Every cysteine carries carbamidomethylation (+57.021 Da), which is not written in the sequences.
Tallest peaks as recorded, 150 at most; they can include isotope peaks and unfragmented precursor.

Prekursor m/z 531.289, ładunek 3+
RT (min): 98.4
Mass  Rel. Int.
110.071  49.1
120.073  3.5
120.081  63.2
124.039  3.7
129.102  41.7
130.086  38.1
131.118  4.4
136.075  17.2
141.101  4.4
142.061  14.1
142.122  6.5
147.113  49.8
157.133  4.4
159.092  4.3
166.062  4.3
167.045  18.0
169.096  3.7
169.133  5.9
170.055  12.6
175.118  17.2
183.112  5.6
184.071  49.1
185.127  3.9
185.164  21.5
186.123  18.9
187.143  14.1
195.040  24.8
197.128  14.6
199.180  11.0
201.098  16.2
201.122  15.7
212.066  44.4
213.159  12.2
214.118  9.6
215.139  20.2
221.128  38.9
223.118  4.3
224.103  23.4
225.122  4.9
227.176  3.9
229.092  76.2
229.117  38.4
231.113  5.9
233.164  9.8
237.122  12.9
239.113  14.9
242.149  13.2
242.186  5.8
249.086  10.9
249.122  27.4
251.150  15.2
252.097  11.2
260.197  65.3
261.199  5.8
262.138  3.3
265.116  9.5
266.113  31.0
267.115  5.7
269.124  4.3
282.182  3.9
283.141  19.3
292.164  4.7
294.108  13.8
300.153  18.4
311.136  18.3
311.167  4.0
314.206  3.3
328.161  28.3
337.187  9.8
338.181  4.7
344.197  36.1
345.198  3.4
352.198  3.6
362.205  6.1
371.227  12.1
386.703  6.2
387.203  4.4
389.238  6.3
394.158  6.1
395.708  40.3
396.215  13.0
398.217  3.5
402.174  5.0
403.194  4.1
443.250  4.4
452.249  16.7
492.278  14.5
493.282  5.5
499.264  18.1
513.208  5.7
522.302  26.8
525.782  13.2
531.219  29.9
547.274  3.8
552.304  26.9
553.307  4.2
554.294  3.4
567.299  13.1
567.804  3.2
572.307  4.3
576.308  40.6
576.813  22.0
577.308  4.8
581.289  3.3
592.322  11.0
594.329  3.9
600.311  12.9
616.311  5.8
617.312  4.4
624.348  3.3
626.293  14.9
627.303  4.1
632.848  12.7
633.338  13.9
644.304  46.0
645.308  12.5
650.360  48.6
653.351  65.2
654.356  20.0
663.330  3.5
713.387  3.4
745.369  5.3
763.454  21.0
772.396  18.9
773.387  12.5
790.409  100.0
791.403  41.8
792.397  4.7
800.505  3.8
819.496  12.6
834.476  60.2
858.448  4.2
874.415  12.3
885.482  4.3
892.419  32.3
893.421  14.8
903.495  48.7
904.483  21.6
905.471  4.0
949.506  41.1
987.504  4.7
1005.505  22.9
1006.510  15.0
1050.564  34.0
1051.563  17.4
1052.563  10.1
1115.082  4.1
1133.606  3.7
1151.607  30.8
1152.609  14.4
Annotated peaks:
110.071 → H immonium
120.081 → F immonium
129.102 → y1-H2O
130.086 → y1-NH3
136.075 → Y immonium
147.113 → y1
185.164 → VL-CO internal
186.123 → NV-CO internal
187.143 → LT-CO internal
197.128 → LT-H2O internal
201.098 → a2
212.066 → b2-NH3
213.159 → VL internal
214.118 → NV internal
215.139 → LT internal
221.128 → TF-CO internal
229.092 → b2
231.113 → TF-H2O internal
237.122 → TY-CO internal
239.113 → HT internal
242.186 → y2-H2O
249.122 → TF internal
251.150 → IH internal
260.197 → y2
261.199 → y2 isotope
265.116 → TY internal
311.136 → b3-NH3
314.206 → VLT internal
328.161 → b3
344.197 → LTF-H2O internal
345.198 → LTF-H2O internal isotope
352.198 → IHT internal
362.205 → LTF internal
371.227 → y3-H2O
386.703 → y6-H2O++
387.203 → y6-H2O++ isotope
389.238 → y3
394.158 → TYE internal
395.708 → y6++
398.217 → FIH internal
402.174 → HTY internal
443.250 → y7-H2O++
452.249 → y7++
499.264 → TFIH internal
525.782 → y8++
531.219 → HTYE internal
552.304 → y4
553.307 → y4 isotope
567.299 → y9-H2O++
567.804 → y9-H2O++ isotope
576.308 → y9++
576.813 → y9++ isotope
632.848 → y10++
653.351 → y5
654.356 → y5 isotope
772.396 → y6-H2O
773.387 → y6-NH3
790.409 → y6
885.482 → y7-H2O
903.495 → y7
1050.564 → y8
1051.563 → y8 isotope
1052.563 → y8 2nd isotope
1133.606 → y9-H2O
1151.607 → y9
1152.609 → y9 isotope
Ranking: {"NNVLTFIHTYEIK": 0.99}
Chemical formula: C74H114N18O21
Calculated monoisotopic mass: 1590.8406 Da
Intensity explained: 58%
Cleavages seen: 11 of 12
Precursor neutral mass: 1590.845 Da
Order taken from the database: none

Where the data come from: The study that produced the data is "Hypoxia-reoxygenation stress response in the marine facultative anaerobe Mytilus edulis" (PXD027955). organism=Mytilus edulis. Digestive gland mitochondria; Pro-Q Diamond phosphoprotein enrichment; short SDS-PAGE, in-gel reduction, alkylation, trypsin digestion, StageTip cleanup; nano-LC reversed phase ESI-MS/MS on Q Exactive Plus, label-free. The sample: material: digestive gland mitochondria; extract: phosphoprotein enrichment; treatment: hypoxia-reoxygenation (10 min anoxia, 15 min reoxygenation). Cleaved with trypsin.